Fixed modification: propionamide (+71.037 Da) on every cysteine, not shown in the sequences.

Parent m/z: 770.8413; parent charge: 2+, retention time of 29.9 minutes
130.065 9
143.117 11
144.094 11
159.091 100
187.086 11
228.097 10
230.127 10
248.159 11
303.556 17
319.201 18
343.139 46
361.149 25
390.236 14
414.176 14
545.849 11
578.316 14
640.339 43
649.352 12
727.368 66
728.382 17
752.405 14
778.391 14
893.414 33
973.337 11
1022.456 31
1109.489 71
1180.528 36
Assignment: SSWASEDEASTAATK
Posterior probability: 99%
Modifications: none
Precursor mass error: -0.6 ppm
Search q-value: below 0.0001
Source protein: Huntingtin (HTT, E1B8E7)
Residues: 1098-1112
Neutral mass: 1539.668 Da
Peak identities:
  159.09 imm(W)
  248.16 y2
  319.20 y3
  343.14 b3-H2O
  361.15 b3
  390.24 y4
  414.18 b4-H2O
  578.32 y6
  649.35 y7
  778.39 y8
  893.41 y9
  1022.46 y10
  1109.49 y11
  1180.53 y12

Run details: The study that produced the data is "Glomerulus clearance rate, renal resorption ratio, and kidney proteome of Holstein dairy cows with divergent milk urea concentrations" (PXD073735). Source species: Bos taurus. Conditions of this sample: strain: German Holstein; material: kidney cortex and medulla; medium: total mixed ration, 15% crude protein. The proteins underwent trypsin digestion. Mass spectrometer used: Q Exactive HF.